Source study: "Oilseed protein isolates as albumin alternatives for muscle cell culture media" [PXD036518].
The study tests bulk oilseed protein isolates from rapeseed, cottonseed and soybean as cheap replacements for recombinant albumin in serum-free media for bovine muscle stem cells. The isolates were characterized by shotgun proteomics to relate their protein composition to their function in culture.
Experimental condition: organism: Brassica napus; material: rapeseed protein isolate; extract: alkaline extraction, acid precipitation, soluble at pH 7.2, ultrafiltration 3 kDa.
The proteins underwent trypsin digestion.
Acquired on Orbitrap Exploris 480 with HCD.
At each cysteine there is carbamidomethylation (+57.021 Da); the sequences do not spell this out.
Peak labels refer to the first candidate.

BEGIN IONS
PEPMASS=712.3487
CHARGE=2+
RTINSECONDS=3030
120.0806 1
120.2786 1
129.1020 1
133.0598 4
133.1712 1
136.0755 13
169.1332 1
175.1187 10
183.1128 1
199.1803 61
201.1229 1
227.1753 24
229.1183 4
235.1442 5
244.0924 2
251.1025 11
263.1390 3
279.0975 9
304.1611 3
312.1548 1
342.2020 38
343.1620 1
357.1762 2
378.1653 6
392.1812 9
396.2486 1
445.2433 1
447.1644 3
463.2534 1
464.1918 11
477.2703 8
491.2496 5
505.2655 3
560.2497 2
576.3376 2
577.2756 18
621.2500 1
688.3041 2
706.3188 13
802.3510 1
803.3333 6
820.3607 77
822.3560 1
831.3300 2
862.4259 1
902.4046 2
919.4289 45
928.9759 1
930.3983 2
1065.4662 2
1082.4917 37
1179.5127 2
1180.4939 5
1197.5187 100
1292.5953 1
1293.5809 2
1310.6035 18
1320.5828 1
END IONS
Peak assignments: {"136.0755": "immonium Y", "175.1187": "y1", "199.1803": "a2", "201.1229": "internal-LD-CO", "227.1753": "b2", "229.1183": "internal-LD", "235.1442": "internal-YV-CO", "244.0924": "internal-NE", "251.1025": "internal-DY-CO", "263.1390": "internal-YV", "279.0975": "internal-DY", "304.1611": "y2", "342.2020": "b3", "343.1620": "internal-VNE", "357.1762": "internal-NEL", "378.1653": "internal-DYV", "392.1812": "internal-LDY", "447.1644": "y3-NH3", "464.1918": "y3", "477.2703": "a4", "491.2496": "internal-LDYV", "505.2655": "b4", "560.2497": "y4-NH3", "577.2756": "y4", "688.3041": "y5-H2O", "706.3188": "y5", "802.3510": "y6-H2O", "803.3333": "y6-NH3", "820.3607": "y6", "902.4046": "y7-NH3", "919.4289": "y7", "1065.4662": "y8-NH3", "1082.4917": "y8", "1179.5127": "y9-H2O", "1180.4939": "y9-NH3", "1197.5187": "y9", "1292.5953": "y10-H2O", "1293.5809": "y10-NH3", "1310.6035": "y10"}
Match: ILDYVNELCER
ID confidence: 0.99
Other contenders: nothing close
Modifications: only the fixed ones; Molecular formula: C61H98N16O21S; Theoretical neutral mass: 1422.6813 Da; Explained intensity: 95%; Backbone bonds with an ion: 10 of 10; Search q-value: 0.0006; Precursor neutral mass: 1422.683 Da; Residues the ladder does not order: none